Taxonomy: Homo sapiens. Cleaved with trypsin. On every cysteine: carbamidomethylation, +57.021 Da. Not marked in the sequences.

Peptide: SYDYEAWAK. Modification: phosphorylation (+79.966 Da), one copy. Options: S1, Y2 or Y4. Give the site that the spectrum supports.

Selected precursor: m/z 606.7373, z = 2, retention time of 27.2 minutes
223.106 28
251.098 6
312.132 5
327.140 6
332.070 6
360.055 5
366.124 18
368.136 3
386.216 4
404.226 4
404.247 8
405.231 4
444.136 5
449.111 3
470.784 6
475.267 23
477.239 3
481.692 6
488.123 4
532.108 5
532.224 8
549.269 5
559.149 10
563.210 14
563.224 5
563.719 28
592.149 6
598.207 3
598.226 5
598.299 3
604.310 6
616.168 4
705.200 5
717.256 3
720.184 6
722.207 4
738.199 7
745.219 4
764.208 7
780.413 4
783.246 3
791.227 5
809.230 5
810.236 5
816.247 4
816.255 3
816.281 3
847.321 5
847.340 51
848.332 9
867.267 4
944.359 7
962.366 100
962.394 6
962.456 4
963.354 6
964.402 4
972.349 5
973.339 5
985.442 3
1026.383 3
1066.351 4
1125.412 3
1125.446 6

Looking at b3 at 366.124, y6 at 847.340 and y7 at 962.366, the match is with Y4, not with Y2. Evidence: b3 at 366.124, y6 at 847.340 and y7 at 962.366. Fits Y4. Does not fit S1. The modified site is Y4, giving SYDY(ph)EAWAK.

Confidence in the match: high
Fragment ions: 223.11 (a2), 251.10 (b2), 366.12 (b3), 386.22 (y3-H2O), 404.23 (y3), 475.27 (y4), 481.69 (y7^2), 563.22 (y8^2), 598.23 (parent-NH3^2), 604.31 (y5), 720.18 (b5-H2O), 738.20 (b5), 791.23 (b6-H2O), 809.23 (b6), 810.24 (b6 M+1), 847.34 (y6), 944.36 (y7-H2O), 962.37 (y7), 1066.35 (b8), 1125.41 (y8)